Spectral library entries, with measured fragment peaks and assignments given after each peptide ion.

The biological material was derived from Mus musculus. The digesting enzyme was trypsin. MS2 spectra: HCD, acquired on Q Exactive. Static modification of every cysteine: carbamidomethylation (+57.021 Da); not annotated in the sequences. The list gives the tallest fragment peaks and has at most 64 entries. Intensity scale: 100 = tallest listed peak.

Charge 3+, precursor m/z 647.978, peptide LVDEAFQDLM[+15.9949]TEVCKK
```
    Mz 136.075 Int 35
    Mz 141.102 Int 8
    Mz 147.112 Int 31 (y1)
    Mz 159.091 Int 17
    Mz 169.096 Int 10
    Mz 171.112 Int 7
    Mz 173.128 Int 8
    Mz 175.118 Int 19
    Mz 181.060 Int 12
    Mz 185.164 Int 100 (a2)
    Mz 187.071 Int 9
    Mz 187.107 Int 7
    Mz 197.127 Int 9
    Mz 199.180 Int 8
    Mz 200.102 Int 7
    Mz 201.122 Int 17
    Mz 213.159 Int 23 (b2)
    Mz 215.102 Int 10
    Mz 215.138 Int 12
    Mz 216.097 Int 10
    Mz 217.081 Int 24
    Mz 229.117 Int 10
    Mz 233.164 Int 12
    Mz 242.149 Int 8
    Mz 243.134 Int 7
    Mz 244.092 Int 11
    Mz 245.076 Int 68
    Mz 251.149 Int 8
    Mz 258.144 Int 14
    Mz 276.135 Int 14
    Mz 289.132 Int 9
    Mz 302.873 Int 27
    Mz 316.113 Int 52 (int DEA)
    Mz 328.185 Int 9 (b3)
    Mz 391.160 Int 12 (int FQD)
    Mz 435.237 Int 22 (y3)
    Mz 462.197 Int 7 (int AFQD)
    Mz 463.182 Int 11 (int DEAF)
    Mz 534.305 Int 16 (y4)
    Mz 573.230 Int 7
    Mz 589.281 Int 19
    Mz 625.300 Int 9 (y10-H2O++)
    Mz 625.790 Int 13 (y10-NH3++)
    Mz 634.301 Int 7 (y10++)
    Mz 675.837 Int 10 (y11-CH4SO++)
    Mz 686.755 Int 7
    Mz 686.825 Int 10
    Mz 707.838 Int 17 (y11++)
    Mz 717.366 Int 12
    Mz 743.355 Int 11 (y12++)
    Mz 764.395 Int 25 (y6)
    Mz 832.391 Int 8
    Mz 833.393 Int 15 (y14-CH4SO++)
    Mz 847.430 Int 24 (y7-CH4SO)
    Mz 852.446 Int 8
    Mz 865.388 Int 16 (y14++)
    Mz 911.429 Int 16 (y7)
    Mz 960.516 Int 15 (y8-CH4SO)
    Mz 1024.514 Int 16 (y8)
    Mz 1075.538 Int 18 (y9-CH4SO)
    Mz 1139.540 Int 29 (y9)
    Mz 1186.575 Int 8
    Mz 1250.575 Int 11 (y10-NH3)
    Mz 1267.596 Int 14 (y10)
```
Conf.: 99%

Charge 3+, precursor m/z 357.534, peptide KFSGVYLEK
```
    Mz 84.045 Int 3 (imm E-H2O)
    Mz 84.081 Int 73 (imm K-NH3)
    Mz 86.097 Int 23 (imm L/I)
    Mz 91.055 Int 5
    Mz 101.107 Int 3 (a1)
    Mz 102.055 Int 3 (imm E)
    Mz 104.107 Int 1
    Mz 110.071 Int 1
    Mz 119.049 Int 5
    Mz 120.081 Int 6 (imm F)
    Mz 129.102 Int 26 (y1-H2O)
    Mz 130.086 Int 13 (y1-NH3)
    Mz 136.075 Int 100 (imm Y)
    Mz 141.102 Int 4
    Mz 146.128 Int 1
    Mz 147.044 Int 2
    Mz 147.112 Int 25 (y1)
    Mz 155.154 Int 1
    Mz 157.097 Int 2 (int GV)
    Mz 175.119 Int 4
    Mz 183.149 Int 4
    Mz 206.388 Int 6
    Mz 215.139 Int 7 (int LE-CO)
    Mz 222.124 Int 2
    Mz 231.149 Int 3
    Mz 240.134 Int 7
    Mz 241.118 Int 1
    Mz 243.133 Int 5 (int LE)
    Mz 246.152 Int 1
    Mz 247.108 Int 1
    Mz 248.175 Int 3 (a2)
    Mz 249.159 Int 16 (int YL-CO)
    Mz 258.145 Int 28 (y2-H2O)
    Mz 258.160 Int 3 (b2-H2O)
    Mz 265.118 Int 1
    Mz 274.118 Int 3 (int FSG-H2O)
    Mz 276.155 Int 19 (y2)
    Mz 276.171 Int 3 (b2)
    Mz 277.155 Int 11 (int YL)
    Mz 292.129 Int 2 (int FSG)
    Mz 305.197 Int 1
    Mz 322.187 Int 1
    Mz 333.191 Int 3
    Mz 333.858 Int 1
    Mz 345.191 Int 1 (b3-H2O)
    Mz 363.202 Int 5 (b3)
    Mz 375.202 Int 2
    Mz 389.239 Int 21 (y3)
    Mz 391.198 Int 2 (int FSGV)
    Mz 392.229 Int 7 (a4)
    Mz 402.214 Int 3 (b4-H2O)
    Mz 403.196 Int 2 (b4-NH3)
    Mz 406.196 Int 1 (int YLE)
    Mz 420.224 Int 17 (b4)
    Mz 421.255 Int 2
    Mz 491.297 Int 8 (a5)
    Mz 501.281 Int 2 (b5-H2O)
    Mz 519.292 Int 11 (b5)
    Mz 550.298 Int 1
    Mz 552.302 Int 15 (y4)
    Mz 682.354 Int 2 (b6)
```
Conf.: 99%

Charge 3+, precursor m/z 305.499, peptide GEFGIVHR
```
    Mz 69.070 Int 2
    Mz 70.065 Int 3
    Mz 72.081 Int 12 (imm V)
    Mz 75.056 Int 3
    Mz 84.045 Int 15 (imm E-H2O)
    Mz 84.081 Int 1
    Mz 85.029 Int 1
    Mz 86.097 Int 47 (imm L/I)
    Mz 96.044 Int 8
    Mz 102.055 Int 22 (imm E)
    Mz 103.054 Int 2
    Mz 110.071 Int 7 (imm H)
    Mz 112.087 Int 2 (imm R-NH3)
    Mz 113.071 Int 2
    Mz 114.055 Int 1
    Mz 120.081 Int 100 (imm F)
    Mz 124.039 Int 13
    Mz 130.049 Int 1
    Mz 132.080 Int 1
    Mz 141.065 Int 43
    Mz 142.049 Int 3
    Mz 143.117 Int 23 (int GI-CO)
    Mz 155.092 Int 1
    Mz 156.076 Int 1
    Mz 156.592 Int 4 (y2++)
    Mz 157.108 Int 1 (y1-H2O)
    Mz 158.092 Int 2 (y1-NH3)
    Mz 159.076 Int 41 (a2)
    Mz 166.060 Int 1
    Mz 170.044 Int 2
    Mz 171.112 Int 5 (int GI)
    Mz 175.118 Int 27 (y1)
    Mz 177.101 Int 6 (int FG-CO)
    Mz 185.164 Int 3
    Mz 186.090 Int 1
    Mz 187.070 Int 12 (b2)
    Mz 204.235 Int 5
    Mz 205.096 Int 7 (int FG)
    Mz 206.126 Int 8 (y3++)
    Mz 207.112 Int 1
    Mz 209.138 Int 1 (int VH-CO)
    Mz 231.112 Int 10
    Mz 237.134 Int 3 (int VH)
    Mz 243.477 Int 1 (y6+++)
    Mz 249.123 Int 1
    Mz 252.145 Int 3
    Mz 259.107 Int 2
    Mz 262.668 Int 5 (y4++)
    Mz 277.140 Int 2
    Mz 278.124 Int 1
    Mz 291.178 Int 13 (y5++)
    Mz 294.168 Int 2 (y2-H2O)
    Mz 295.150 Int 5 (y2-NH3)
    Mz 312.177 Int 24 (y2)
    Mz 318.180 Int 2 (int FGI)
    Mz 356.123 Int 2
    Mz 364.712 Int 2 (y6++)
    Mz 394.218 Int 3 (y3-NH3)
    Mz 401.217 Int 1
    Mz 407.239 Int 1 (int GIVH)
    Mz 411.245 Int 43 (y3)
    Mz 524.329 Int 9 (y4)
    Mz 564.323 Int 2 (y5-NH3)
    Mz 581.350 Int 31 (y5)
```
Conf.: 99%

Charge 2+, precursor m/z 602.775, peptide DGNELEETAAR
```
    Mz 84.044 Int 12 (imm E-H2O)
    Mz 84.081 Int 31
    Mz 86.096 Int 10 (imm L/I)
    Mz 87.055 Int 27 (imm N)
    Mz 88.039 Int 12 (a1)
    Mz 102.055 Int 7 (imm E)
    Mz 110.071 Int 4
    Mz 120.080 Int 14
    Mz 127.050 Int 6
    Mz 128.070 Int 10
    Mz 129.102 Int 14
    Mz 130.086 Int 9
    Mz 136.075 Int 5
    Mz 145.060 Int 11 (a2)
    Mz 147.112 Int 11
    Mz 172.071 Int 6 (int GN)
    Mz 173.055 Int 17 (b2)
    Mz 175.118 Int 22 (y1)
    Mz 205.522 Int 17
    Mz 205.535 Int 13
    Mz 216.097 Int 7 (int NE-CO)
    Mz 226.081 Int 7 (int NE-H2O)
    Mz 229.128 Int 4 (y2-NH3)
    Mz 241.117 Int 4
    Mz 244.092 Int 18 (int NE)
    Mz 246.155 Int 10 (y2)
    Mz 258.144 Int 6
    Mz 269.087 Int 13 (b3-H2O)
    Mz 270.071 Int 4 (b3-NH3)
    Mz 284.086 Int 5
    Mz 287.097 Int 26 (b3)
    Mz 288.081 Int 4
    Mz 297.118 Int 4
    Mz 301.113 Int 5 (int GNE)
    Mz 302.884 Int 4
    Mz 315.128 Int 4
    Mz 317.192 Int 12 (y3)
    Mz 351.164 Int 5
    Mz 352.939 Int 12
    Mz 353.108 Int 4
    Mz 357.175 Int 4 (int NEL)
    Mz 369.176 Int 6
    Mz 381.103 Int 9
    Mz 388.144 Int 6 (a4)
    Mz 398.128 Int 5 (b4-H2O)
    Mz 399.112 Int 12 (b4-NH3)
    Mz 416.139 Int 19 (b4)
    Mz 418.239 Int 30 (y4)
    Mz 423.222 Int 4
    Mz 430.101 Int 5
    Mz 448.181 Int 4
    Mz 466.191 Int 12
    Mz 484.202 Int 25
    Mz 529.272 Int 6 (y5-H2O)
    Mz 547.281 Int 46 (y5)
    Mz 658.313 Int 18 (y6-H2O)
    Mz 659.382 Int 5
    Mz 676.323 Int 100 (y6)
    Mz 774.407 Int 30
    Mz 789.407 Int 65 (y7)
    Mz 873.476 Int 6
    Mz 900.439 Int 8 (y8-H2O)
    Mz 918.448 Int 22 (y8)
    Mz 960.506 Int 4
```
Conf.: 99%